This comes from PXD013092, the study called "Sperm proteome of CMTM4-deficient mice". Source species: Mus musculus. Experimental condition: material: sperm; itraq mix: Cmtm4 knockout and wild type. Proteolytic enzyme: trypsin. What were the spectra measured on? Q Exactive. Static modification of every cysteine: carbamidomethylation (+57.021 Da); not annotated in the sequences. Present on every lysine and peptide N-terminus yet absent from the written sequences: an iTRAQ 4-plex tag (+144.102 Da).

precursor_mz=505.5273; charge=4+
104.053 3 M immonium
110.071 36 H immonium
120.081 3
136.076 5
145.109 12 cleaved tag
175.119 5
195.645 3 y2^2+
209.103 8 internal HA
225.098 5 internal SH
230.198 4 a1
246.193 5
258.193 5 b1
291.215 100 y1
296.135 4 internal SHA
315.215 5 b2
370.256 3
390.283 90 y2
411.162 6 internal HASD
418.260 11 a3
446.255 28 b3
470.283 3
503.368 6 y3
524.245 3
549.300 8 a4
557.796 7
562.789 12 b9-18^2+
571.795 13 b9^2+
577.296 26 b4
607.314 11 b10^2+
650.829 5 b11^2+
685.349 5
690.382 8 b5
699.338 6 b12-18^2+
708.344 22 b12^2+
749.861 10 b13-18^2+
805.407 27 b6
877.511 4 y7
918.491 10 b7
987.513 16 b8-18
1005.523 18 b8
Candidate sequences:
1. LGMMIDLSHASDTLVK (near certain)
Modified residues: only the fixed ones
Matched intensity: 93%
Taxon: Mus musculus
Stretches of unproven order: none